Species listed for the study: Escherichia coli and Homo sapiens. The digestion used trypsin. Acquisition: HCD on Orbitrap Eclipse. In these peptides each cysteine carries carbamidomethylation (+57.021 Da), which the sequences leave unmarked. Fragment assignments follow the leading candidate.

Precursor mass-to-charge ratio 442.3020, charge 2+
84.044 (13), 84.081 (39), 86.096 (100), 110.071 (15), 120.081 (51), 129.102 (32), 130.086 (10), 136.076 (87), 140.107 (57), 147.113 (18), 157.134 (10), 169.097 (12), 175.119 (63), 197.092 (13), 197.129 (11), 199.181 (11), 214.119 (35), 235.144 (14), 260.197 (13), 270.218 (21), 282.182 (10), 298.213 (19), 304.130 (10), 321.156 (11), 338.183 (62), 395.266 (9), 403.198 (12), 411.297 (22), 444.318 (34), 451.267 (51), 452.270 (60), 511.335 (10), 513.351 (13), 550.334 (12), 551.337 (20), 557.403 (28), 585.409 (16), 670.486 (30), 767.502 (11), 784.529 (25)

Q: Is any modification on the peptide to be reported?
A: Yes, the peptide carries propionylation on K5.

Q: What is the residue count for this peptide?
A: A total of 7 residues.

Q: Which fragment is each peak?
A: 86.096 = Imm-L/I, 84.081 = Imm-K-NH3, 214.119 = b2+, 444.318 = y3+, 129.102 = y1-H2O+, 670.486 = y5+, 557.403 = y4+, 784.529 = y6+, 411.297 = int. LLK(prop), 147.113 = y1+, 260.197 = y2+, 197.092 = b2-NH3+, 767.502 = y6-NH3+, 130.086 = y1-NH3+

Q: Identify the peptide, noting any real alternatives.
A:
* VNLLK(prop)IK	90%